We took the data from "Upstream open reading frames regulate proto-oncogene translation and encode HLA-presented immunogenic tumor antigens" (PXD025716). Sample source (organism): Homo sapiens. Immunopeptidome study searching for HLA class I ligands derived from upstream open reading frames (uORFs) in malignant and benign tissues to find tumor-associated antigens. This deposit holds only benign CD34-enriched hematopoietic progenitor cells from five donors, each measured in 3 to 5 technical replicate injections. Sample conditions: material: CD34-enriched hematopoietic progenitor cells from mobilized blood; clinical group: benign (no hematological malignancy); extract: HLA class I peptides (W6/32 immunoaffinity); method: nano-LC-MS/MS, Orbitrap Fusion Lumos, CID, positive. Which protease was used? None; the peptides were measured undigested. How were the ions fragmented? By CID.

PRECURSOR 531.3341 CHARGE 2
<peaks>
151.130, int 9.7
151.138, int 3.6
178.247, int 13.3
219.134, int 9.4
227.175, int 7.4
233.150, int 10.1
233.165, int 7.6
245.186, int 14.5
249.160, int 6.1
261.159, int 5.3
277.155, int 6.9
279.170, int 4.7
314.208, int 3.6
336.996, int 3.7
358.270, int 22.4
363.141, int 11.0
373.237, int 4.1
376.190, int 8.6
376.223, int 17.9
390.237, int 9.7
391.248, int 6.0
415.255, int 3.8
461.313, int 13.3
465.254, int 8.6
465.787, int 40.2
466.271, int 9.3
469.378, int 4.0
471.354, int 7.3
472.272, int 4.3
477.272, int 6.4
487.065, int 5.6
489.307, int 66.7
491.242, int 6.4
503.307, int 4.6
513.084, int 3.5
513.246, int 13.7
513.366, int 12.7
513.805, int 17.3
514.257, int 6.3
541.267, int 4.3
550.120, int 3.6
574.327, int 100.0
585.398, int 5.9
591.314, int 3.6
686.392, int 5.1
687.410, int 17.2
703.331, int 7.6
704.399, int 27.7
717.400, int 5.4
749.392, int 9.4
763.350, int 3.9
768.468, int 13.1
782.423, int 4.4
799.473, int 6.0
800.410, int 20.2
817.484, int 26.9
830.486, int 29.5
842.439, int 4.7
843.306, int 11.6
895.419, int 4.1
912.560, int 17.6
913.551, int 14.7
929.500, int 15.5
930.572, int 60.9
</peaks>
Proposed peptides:
* IYSINLLLI | 98%
Formula: C52H88N10O13; Matched intensity: 27%; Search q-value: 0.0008; Measured neutral mass: 1060.654 Da; Order taken from the database: I1-Y2, S3-I4
What each peak is: y2-H2O = 227.18 | y2 = 245.19 | a2 = 249.16 | b2 = 277.16 | y3 = 358.27 | y4 = 471.35 | b4 = 477.27 | y5 = 585.40 | b5 = 591.31 | b6-H2O = 686.39 | b6 = 704.40 | b7-H2O = 799.47 | b7 = 817.48 | b8-H2O = 912.56 | b8 = 930.57
Probably mixed in: IYVLPMLTI, 2+, precursor 531.82. Ions: y2 = 233.15 | b3 = 376.22 | b4 = 489.31 | y5 = 574.33 | y6 = 687.41 | b6 = 717.40 | b7 = 830.49